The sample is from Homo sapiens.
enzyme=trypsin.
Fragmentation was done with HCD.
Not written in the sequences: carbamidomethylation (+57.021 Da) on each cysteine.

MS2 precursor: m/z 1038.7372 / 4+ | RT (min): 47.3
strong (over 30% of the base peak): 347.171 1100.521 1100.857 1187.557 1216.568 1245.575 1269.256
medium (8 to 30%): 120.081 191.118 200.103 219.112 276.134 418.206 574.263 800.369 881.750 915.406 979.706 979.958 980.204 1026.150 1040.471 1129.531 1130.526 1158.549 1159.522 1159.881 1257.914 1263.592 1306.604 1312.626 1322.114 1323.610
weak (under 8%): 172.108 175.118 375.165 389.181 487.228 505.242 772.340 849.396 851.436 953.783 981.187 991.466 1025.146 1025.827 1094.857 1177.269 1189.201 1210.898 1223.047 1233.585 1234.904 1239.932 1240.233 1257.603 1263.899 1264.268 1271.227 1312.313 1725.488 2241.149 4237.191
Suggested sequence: AFQASSSSSPETLTDVGTSSQVSSLRRPEEDDMAFFER 90%
Molecular formula: C174H271N49O67S | Matched intensity: 69% | From protein: Protein FAM221A (FAM221A, A4D161) | Residues: 234-271 | Organism: Homo sapiens | Neutral mass: 4150.920 Da | Order taken from the database: A1-F2, P10-E11, T14-D15, V16-L25, R26-D31, M33-E37
Peak assignments: imm(F) 120.081, int. QA-CO 172.108, y1 175.118, a2 191.118, int. QA 200.103, b2 219.112, int. FQ 276.134, b3 347.171, b4 418.206, b5-H2O 487.228, b5 505.242, b6-H2O 574.263, y6 800.369, y13 2+ 849.396, y23 3+ 881.750, y7 915.406, y25 3+ 953.783, y26 3+ 991.466, y27 3+ 1025.146, y29 3+ 1100.521, y29 3+ M+1 1100.857, y30 3+ 1129.531, y31 3+ 1158.549, y32 3+ 1187.557, y33 3+ 1216.568, y34 3+ 1245.575, y22-H2O 2+ 1263.592, y35 3+ 1269.256, y23 2+ 1322.114